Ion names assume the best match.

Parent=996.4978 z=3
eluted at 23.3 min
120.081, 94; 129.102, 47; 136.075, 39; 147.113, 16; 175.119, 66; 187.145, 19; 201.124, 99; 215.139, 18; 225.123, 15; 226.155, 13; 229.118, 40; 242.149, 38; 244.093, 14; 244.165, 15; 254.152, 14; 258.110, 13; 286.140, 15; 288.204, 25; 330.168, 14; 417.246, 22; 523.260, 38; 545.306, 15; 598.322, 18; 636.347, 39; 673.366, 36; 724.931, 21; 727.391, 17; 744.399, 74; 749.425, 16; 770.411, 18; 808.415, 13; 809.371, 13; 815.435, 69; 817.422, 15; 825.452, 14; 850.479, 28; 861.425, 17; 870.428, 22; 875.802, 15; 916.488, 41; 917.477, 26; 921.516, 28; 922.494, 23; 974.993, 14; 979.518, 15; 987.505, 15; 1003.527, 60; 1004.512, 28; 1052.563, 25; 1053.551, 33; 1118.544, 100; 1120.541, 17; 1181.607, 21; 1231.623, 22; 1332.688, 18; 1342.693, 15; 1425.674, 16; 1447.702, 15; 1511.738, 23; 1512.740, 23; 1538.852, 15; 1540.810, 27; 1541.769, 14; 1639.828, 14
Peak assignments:
y1 175.119
y4 523.260
y5 636.347
y6 749.425
y7 850.479
y8 921.516
y9 1052.563
y10 1181.607
y12 1425.674
b2 242.149
b5 598.322
b7 825.452
b2-17 225.123
b7-17 808.415
imm(F) 120.081
Best hit: IQENIQVFDFQLSDEEMATILSFNR
ID confidence: low
Next best: IQENIQVFDFQLSDQEMATILSFNR with an M+1 precursor (very low)
More than one peptide fits the precursor and some of the fragments.

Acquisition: Experimental condition: strain: H9c2. Protein cleavage by trypsin. The data were collected using HCD fragmentation.